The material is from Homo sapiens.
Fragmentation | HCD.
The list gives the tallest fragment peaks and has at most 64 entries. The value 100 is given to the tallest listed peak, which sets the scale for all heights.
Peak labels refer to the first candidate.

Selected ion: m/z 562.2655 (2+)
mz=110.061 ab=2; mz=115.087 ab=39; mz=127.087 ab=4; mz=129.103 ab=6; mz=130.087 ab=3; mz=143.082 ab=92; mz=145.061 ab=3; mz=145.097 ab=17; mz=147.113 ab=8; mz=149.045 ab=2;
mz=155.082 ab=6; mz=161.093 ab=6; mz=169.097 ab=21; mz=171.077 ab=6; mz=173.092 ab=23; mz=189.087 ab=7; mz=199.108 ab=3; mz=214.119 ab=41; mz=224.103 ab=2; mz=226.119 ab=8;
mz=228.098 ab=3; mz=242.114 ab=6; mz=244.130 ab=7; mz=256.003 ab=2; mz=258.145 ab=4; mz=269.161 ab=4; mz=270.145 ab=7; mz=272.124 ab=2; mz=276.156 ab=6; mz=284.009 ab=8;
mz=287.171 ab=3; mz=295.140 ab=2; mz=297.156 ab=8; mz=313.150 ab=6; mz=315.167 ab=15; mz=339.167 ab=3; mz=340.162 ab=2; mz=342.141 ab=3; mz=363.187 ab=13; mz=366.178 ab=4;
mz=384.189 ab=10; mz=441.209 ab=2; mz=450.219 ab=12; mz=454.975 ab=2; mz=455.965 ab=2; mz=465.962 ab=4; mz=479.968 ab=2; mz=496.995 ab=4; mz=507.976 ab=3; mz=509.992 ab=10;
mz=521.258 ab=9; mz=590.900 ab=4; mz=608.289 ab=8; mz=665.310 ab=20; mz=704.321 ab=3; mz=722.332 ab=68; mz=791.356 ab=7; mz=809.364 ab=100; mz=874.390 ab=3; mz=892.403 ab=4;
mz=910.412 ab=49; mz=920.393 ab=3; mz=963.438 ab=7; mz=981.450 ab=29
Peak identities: 147.113 y1 +K, 276.156 y2 +E, 363.187 y3 +S, 450.219 y4 +S, 521.258 y5 +A, 608.289 y6 +S, 665.310 y7 +G, 722.332 y8 +G, 809.364 y9 +S, 910.412 y10 +T, 981.450 y11 +A, 143.082 b2 +AA, 214.119 b3 +A, 315.167 b4 +T, 129.103 y1-18, 130.087 y1-17, 258.145 y2-18, 704.321 y8-18, 791.356 y9-18, 892.403 y10-18, 963.438 y11-18, 297.156 b4-18, 384.189 b5-18, 441.209 b6-18, 115.087 a2, 287.171 a4, 145.061 int(SG), 145.097 int(AT-28), 155.082 int(AT-18), 161.093 int(TS-28), 171.077 int(TS-18), 173.092 int(AT), 189.087 int(TS), 226.119 int(AAT-18), 244.130 int(AAT)
Top candidate: AAATSGGSASSEK, confident, 99%
Mods: none
Formula: C43H74N14O21
Theoretical neutral mass: 1122.5153 Da
Precursor error: +1.0 ppm
Share of listed intensity explained: 84%
Bonds covered: 11 of 12
Source protein: Electron transfer flavoprotein subunit alpha, mitochondrial (ETFA, P13804)
Position in protein: 175-187
Species: Homo sapiens
Measured neutral mass: 1122.516 Da